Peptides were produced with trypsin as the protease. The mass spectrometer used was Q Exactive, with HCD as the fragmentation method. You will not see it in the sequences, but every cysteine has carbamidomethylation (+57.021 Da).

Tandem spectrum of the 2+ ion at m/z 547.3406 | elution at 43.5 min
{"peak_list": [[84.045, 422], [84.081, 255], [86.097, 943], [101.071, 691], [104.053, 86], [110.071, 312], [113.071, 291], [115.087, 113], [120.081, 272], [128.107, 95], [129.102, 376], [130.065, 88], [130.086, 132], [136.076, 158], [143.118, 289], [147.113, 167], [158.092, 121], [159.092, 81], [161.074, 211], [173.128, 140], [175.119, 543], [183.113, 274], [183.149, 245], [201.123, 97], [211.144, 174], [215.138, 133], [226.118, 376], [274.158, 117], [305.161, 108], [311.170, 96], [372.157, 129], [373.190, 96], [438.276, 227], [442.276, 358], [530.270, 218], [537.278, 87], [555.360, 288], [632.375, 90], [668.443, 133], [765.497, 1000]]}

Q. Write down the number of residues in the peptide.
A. Its length is 10 residues.

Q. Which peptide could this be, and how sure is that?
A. VTQPIIGPLR (almost certain, 99%)

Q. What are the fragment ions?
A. 84.045 -> imm. Q-NH3 | 86.097 -> imm. L/I | 101.071 -> imm. Q | 158.092 -> y(1)-NH3+ | 173.128 -> a(2)+ | 175.119 -> y(1)+ | 183.113 -> b(2)-H2O+ | 201.123 -> b(2)+ | 311.170 -> b(3)-H2O+ | 442.276 -> y(4)+ | 555.360 -> y(5)+ | 668.443 -> y(6)+ | 765.497 -> y(7)+

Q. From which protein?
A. Uncharacterized protein YggT (yggT, P64566), residues 43 to 52.

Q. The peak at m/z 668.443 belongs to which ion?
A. Ion y(6)+ is the peak at m/z 668.443: the last 6 residues (IIGPLR), charge 1+.

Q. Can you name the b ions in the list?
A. b2.